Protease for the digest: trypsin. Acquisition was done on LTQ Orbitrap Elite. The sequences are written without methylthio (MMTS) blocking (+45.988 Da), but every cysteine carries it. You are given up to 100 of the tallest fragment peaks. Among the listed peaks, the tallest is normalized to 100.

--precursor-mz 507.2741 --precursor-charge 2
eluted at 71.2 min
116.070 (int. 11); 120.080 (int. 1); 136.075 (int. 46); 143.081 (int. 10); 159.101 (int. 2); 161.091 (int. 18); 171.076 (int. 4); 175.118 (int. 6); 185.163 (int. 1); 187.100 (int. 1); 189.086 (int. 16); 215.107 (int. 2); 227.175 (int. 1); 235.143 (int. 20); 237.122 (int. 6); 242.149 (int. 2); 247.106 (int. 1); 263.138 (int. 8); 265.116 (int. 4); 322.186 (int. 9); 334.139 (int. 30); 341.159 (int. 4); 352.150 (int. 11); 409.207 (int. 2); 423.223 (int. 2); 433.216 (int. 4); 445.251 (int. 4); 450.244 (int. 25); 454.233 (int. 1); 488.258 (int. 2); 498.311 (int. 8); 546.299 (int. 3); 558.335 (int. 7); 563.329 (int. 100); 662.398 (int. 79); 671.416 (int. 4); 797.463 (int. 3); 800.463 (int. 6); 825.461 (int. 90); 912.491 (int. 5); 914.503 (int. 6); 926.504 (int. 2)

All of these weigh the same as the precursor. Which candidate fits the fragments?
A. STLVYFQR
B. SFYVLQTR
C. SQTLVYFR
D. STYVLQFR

D

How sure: 99%
Peak identities:
| m/z | ion |
|---|---|
| 120.08 | immonium F |
| 136.08 | immonium Y |
| 161.09 | a2+ |
| 171.08 | b2-H2O+ |
| 175.12 | y1+ |
| 189.09 | b2+ |
| 235.14 | YV-CO internal |
| 237.12 | TY-CO internal |
| 242.15 | LQ internal |
| 247.11 | TY-H2O internal |
| 263.14 | YV internal |
| 265.12 | TY internal |
| 322.19 | y2+ |
| 334.14 | b3-H2O+ |
| 352.15 | b3+ |
| 450.24 | y3+ |
| 563.33 | y4+ |
| 662.40 | y5+ |
| 825.46 | y6+ |
| 926.50 | y7+ |